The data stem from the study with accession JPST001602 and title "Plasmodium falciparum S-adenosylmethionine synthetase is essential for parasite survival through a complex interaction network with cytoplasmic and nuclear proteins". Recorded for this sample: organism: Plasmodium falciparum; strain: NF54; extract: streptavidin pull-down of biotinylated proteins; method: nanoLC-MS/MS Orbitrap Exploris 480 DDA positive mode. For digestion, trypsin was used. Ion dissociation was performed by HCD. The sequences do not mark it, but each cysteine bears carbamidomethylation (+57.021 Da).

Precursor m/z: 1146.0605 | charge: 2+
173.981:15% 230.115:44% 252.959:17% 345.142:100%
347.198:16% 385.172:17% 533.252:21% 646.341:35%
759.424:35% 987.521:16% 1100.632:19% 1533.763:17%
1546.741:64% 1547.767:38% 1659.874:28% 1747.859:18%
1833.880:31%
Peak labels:
y3 +AEK	347.198
y5 +AD	533.252
y6 +L	646.341
y7 +I	759.424
y9 +DI	987.521
y10 +I	1100.632
y14	1546.741
y17 +SSI	1833.880
b2 +TQ	230.115
b3 +D	345.142
Candidate peptides:
1. TQDISSISDEDIDIILADAEK - 0.99
Modified residues: none | Monoisotopic mass: 2290.1064 Da | Intensity explained: 72% | Precursor neutral mass: 2290.106 Da